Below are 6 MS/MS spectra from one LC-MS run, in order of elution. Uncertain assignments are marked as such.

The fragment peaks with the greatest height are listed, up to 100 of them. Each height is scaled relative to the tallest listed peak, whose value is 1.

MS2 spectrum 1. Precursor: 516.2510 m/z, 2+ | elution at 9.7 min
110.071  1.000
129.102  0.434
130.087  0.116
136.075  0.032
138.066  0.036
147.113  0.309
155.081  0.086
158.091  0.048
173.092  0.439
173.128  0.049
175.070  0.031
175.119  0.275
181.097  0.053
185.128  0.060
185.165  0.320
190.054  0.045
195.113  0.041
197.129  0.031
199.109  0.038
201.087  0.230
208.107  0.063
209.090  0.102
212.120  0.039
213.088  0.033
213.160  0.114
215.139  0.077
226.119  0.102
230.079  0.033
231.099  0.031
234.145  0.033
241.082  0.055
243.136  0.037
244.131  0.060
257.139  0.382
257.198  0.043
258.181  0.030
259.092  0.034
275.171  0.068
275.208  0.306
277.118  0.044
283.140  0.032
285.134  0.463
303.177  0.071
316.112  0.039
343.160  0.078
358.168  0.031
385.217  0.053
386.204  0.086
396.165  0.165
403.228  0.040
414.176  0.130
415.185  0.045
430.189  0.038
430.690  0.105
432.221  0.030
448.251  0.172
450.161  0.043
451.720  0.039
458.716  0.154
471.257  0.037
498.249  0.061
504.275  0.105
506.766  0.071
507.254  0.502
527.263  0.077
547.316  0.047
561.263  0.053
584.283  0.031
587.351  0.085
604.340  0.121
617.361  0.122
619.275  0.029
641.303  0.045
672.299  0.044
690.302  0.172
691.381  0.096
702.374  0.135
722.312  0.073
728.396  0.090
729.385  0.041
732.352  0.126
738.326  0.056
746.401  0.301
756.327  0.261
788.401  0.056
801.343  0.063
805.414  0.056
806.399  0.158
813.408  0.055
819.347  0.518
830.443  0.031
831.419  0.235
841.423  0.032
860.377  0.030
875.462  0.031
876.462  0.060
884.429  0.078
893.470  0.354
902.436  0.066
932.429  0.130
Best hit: VLEEEEQR (0.98)
Bonds covered: 7 of 7; Observed mass: 1030.487 Da
Interpreted peaks: [(819.347, "y6"), (185.165, "a2"), (175.119, "y1"), (690.302, "y5"), (932.429, "y7"), (213.160, "b2"), (303.177, "y2"), (801.343, "y6-H2O"), (561.263, "y4"), (158.091, "y1-NH3"), (672.299, "y5-H2O"), (432.221, "y3")]
Likely also present: HFELGGDKK, 2+, precursor 515.77. Ions: y1 147.113, y2 275.208, b2 285.134, b3 414.176, y5 504.275, b4 527.263, b5 584.283, y6 617.361, b6 641.303, y7 746.401, b7 756.327, b8 884.429, y8 893.470

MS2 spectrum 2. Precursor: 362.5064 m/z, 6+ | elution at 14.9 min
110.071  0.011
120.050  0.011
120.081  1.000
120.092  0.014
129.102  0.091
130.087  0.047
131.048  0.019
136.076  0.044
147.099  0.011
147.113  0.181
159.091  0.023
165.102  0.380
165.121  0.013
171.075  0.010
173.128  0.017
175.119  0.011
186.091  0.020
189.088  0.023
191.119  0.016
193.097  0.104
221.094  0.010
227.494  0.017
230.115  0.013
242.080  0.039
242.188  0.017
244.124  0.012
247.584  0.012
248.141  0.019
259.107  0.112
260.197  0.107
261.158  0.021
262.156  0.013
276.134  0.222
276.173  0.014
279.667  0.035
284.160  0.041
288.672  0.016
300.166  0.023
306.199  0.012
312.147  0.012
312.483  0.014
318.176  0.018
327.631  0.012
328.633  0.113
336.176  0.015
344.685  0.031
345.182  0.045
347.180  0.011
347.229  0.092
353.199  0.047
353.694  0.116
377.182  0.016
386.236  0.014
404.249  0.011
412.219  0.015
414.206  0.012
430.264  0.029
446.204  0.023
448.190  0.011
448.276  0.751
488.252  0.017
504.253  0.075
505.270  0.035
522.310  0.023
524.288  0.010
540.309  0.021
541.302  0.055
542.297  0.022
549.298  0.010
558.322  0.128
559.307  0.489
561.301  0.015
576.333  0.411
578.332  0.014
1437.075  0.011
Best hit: no reliable match
Observed mass: 2168.995 Da

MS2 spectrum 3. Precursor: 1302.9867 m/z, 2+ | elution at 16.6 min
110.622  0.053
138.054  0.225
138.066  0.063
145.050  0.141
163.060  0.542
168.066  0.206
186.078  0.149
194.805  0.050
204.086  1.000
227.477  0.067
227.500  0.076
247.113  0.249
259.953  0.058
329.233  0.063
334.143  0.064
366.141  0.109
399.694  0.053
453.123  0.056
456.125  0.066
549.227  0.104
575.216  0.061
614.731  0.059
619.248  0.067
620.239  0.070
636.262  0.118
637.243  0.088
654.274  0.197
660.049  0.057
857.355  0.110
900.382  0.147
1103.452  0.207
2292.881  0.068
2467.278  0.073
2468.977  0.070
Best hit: unassigned
Observed mass: 2603.959 Da

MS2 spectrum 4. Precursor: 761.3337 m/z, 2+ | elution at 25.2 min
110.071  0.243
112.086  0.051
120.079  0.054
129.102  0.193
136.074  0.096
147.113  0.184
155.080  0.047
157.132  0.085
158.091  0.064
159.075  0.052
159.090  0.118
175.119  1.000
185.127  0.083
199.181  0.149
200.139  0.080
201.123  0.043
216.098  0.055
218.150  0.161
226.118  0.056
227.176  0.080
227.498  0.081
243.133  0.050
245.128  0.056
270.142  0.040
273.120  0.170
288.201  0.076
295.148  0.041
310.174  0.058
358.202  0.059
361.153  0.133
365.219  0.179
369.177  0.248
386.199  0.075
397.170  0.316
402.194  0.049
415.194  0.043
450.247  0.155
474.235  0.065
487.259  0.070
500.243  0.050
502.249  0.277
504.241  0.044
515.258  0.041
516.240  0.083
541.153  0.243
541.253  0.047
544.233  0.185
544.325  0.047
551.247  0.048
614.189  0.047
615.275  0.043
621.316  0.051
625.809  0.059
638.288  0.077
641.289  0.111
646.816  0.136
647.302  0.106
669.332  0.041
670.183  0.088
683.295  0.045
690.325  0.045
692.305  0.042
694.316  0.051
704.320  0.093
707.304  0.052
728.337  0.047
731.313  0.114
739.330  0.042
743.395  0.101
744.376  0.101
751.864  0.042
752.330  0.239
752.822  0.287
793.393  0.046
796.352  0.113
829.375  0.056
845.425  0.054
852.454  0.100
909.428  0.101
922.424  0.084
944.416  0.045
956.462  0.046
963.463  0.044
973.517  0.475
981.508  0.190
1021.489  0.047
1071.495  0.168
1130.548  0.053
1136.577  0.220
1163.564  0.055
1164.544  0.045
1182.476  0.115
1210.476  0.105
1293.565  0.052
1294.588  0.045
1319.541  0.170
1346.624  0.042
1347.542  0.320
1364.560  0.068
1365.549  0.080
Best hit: none found
Observed mass: 1520.653 Da

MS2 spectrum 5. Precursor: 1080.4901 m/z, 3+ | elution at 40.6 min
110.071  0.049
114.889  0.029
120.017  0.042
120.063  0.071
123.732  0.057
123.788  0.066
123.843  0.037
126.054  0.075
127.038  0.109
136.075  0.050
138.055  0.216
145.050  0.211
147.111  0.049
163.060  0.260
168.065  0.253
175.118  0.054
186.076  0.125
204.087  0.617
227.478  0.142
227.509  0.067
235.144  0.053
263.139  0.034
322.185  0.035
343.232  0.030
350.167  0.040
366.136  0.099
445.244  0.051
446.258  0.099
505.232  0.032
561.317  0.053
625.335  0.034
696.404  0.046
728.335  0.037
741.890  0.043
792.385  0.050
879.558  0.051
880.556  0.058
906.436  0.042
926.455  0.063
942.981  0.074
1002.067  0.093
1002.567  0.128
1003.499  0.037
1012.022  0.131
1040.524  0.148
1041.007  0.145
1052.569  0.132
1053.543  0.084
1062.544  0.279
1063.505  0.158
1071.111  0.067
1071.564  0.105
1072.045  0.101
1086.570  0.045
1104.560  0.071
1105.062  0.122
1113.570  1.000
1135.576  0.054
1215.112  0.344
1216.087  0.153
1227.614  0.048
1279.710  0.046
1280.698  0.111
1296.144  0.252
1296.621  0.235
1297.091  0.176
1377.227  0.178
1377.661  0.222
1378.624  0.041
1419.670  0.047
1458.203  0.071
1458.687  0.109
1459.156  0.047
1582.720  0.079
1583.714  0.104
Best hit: no reliable match
Observed mass: 3238.448 Da

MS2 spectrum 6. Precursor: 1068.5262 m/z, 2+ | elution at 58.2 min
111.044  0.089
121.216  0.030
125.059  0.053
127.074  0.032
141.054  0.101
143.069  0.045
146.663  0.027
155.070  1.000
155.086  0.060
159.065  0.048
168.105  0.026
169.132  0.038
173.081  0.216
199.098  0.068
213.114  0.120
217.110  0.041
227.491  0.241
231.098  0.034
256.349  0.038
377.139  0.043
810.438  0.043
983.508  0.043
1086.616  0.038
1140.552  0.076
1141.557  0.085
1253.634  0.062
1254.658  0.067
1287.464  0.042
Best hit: no peptide assigned
Observed mass: 2135.038 Da

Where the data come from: The analysed material came from Bos taurus. Conditions of this sample: strain: Holstein; material: rumen epithelium. The proteins were cleaved with trypsin. Fragmentation was carried out by HCD, with Q Exactive HF as the instrument.